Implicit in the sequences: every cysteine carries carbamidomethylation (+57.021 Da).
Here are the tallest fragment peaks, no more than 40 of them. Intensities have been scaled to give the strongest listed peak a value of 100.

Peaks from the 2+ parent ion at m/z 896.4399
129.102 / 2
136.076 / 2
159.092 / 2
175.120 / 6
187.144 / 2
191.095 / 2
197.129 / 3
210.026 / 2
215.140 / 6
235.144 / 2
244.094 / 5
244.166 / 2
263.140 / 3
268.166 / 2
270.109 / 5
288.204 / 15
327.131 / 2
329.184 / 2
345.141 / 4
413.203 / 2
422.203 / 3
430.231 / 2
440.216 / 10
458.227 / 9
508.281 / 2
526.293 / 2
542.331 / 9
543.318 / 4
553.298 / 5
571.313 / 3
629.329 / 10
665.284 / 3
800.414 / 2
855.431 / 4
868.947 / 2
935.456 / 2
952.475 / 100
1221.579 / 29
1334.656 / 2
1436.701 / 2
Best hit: LTAGDLPGDPPEPEDIR [0.99]
PTMs: none
Chemical formula: C77H122N20O29
Theoretical neutral mass: 1790.8687 Da
Matched intensity: 84%
Protein match: Exopolyphosphatase (ppx, A0ABY3Z0M4)
Taxon: Streptomyces rimosus
Peak annotations: 175.120 = y1 | 187.144 = a2 | 197.129 = b2-H2O | 215.140 = b2 | 244.094 = int(AGD) | 268.166 = b3-H2O | 270.109 = int(PGD) | 288.204 = y2 | 345.141 = int(TAGD) | 430.231 = a5 | 440.216 = b5-H2O | 458.227 = b5 | 543.318 = a6 | 553.298 = b6-H2O | 571.313 = b6 | 629.329 = y5 | 665.284 = int(PPEPED) | 855.431 = y7 | 935.456 = y8-NH3 | 952.475 = y8 | 1221.579 = y11 | 1334.656 = y12

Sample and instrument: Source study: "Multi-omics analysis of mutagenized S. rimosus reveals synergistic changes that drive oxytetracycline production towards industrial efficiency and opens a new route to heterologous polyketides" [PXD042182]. The sample is from Streptomyces rimosus subsp. rimosus. Experimental condition: material: cells. Digestion of the proteins employed trypsin. Acquired on Q Exactive HF. The software merged each recognised isotope cluster into one peak at charge 1.